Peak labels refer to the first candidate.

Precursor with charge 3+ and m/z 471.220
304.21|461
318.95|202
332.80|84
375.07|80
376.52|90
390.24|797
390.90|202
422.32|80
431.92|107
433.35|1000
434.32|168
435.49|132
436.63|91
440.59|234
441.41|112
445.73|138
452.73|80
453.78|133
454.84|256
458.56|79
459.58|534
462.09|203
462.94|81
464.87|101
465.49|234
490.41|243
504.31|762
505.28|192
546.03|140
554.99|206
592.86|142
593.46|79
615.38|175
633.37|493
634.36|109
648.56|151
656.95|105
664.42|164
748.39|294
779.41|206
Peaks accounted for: y2 +ER = 304.21 | y3 +E = 433.35 | y4 +A = 504.31 | y5 +E = 633.37 | y6 +D = 748.39 | y6²⁺ = 375.07 | y9²⁺ +H(+57.02)EL = 592.86 | y10²⁺ +Q = 656.95 | b3 +VQH(+57.02) = 422.32 | b5 +EL = 664.42 | b5²⁺ = 332.80 | b6 +D = 779.41 | b6²⁺ = 390.24 | b7²⁺ +E = 454.84 | b8²⁺ +A = 490.41 | b9²⁺ +E = 554.99 | precursor-H2O³⁺ = 465.49 | y3 isotope = 434.32 | y4 isotope = 505.28 | y5 isotope = 634.36
Top hit: VQH(+57.02)ELDEAEER
Confidence in the match: 65%
Neutral mass: 1410.638 Da

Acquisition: Taxon: Mus musculus. Sample conditions: material: heart ventricle lysate; treatment: no antibody (beads only). The protease here was trypsin. Note that the data were acquired on LTQ Orbitrap Discovery with CID fragmentation. The fragment scans are low resolution (about ±0.5 m/z).